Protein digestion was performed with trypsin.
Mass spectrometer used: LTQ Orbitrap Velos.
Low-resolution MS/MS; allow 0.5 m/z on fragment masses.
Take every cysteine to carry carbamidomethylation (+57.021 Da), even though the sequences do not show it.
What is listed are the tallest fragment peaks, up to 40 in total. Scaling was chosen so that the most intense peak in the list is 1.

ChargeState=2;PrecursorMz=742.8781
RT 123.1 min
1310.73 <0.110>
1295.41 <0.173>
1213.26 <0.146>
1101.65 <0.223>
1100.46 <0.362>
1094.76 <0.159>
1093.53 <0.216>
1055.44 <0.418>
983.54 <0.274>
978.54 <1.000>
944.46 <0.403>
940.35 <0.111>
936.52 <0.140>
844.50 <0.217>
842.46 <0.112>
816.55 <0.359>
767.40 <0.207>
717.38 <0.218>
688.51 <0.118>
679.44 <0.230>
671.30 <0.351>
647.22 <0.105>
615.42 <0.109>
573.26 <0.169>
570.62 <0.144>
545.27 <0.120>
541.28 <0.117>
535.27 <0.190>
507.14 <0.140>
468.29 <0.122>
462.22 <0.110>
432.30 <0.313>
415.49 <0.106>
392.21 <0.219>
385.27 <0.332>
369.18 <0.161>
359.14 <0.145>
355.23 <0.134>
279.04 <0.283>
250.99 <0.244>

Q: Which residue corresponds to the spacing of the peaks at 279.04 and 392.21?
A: Observed difference: 113.17. Matching residue: leucine or isoleucine (L/I). Residue mass: 113.08.

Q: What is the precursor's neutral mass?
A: 1483.742 Da, found by subtracting 1.00728 from the m/z and multiplying the difference by 2.

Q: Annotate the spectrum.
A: 385.27 y3 +PLR, 541.28 y5 +GV, 767.40 y7 +PE, 978.54 y9 +PN, 1093.53 y10 +D, 279.04 b2 +DY, 392.21 b3 +L, 507.14 b4 +D, 944.46 b8, 1100.46 b10 +GV, 1310.73 b12 +PL, 432.30 y8-H2O++, 250.99 a2, 1101.65 b10 iso1

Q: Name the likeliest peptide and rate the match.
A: DYLDPNPEGVPLR
How sure: 99%
Other candidates: none found

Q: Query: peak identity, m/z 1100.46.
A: m/z 1100.46 is assigned as b10, that is, the first 10 residues (DYLDPNPEGV), charge 1+.

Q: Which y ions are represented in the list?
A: y3, y5, y7, y9 and y10.

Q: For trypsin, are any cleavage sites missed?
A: There are none.

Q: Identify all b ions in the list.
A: b2, b3, b4, b8, b10 and b12.